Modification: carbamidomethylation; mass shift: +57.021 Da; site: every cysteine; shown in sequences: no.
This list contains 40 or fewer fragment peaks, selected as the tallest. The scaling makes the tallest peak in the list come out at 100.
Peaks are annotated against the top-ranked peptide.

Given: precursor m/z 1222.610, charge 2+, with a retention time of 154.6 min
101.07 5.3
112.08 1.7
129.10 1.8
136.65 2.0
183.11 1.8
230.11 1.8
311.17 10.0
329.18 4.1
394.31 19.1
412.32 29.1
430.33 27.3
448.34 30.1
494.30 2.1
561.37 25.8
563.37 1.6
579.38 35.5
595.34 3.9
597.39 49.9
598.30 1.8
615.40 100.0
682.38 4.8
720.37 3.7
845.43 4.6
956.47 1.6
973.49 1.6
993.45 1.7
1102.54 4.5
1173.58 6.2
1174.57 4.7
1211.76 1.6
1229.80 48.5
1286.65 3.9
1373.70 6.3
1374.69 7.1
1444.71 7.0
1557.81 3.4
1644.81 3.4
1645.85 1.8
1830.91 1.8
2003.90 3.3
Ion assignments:
y_4	494.30
y_5 +T	595.34
y_6 +S	682.38
y_7 +Y	845.43
y_8 +Q	973.49
y_9 +E	1102.54
y_10 +A	1173.58
y_11 +L	1286.65
y_12 +S	1373.70
y_13 +A	1444.71
y_14 +L	1557.81
y_17 +GES	1830.91
b_3 +VTQ	329.18
y_1-H2O	129.10
y_8-NH3	956.47
y_19-NH3++	993.45
b_2-H2O	183.11
b_3-H2O	311.17
imm Q	101.07
y_12 isotope	1374.69
Likeliest peptide: VTQLGDGESLASLAEQYSTSFLK (0.90)
Monoisotopic mass: 2443.2118 Da
Share of listed intensity explained: 18%
Cleavages seen: 13 of 22
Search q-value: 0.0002
Taxon: Chlorella vulgaris
Order not shown by the fragments: V1-Q3, L4-D6, G7-S9, S20-K23

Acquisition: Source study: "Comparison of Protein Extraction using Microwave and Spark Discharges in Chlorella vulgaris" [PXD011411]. Sample from Chlorella vulgaris. Sample details: material: whole cells; treatment: spark discharge; extract: pellet; time: directly processed. Digest: trypsin. Data were collected with HCD fragmentation on Q Exactive.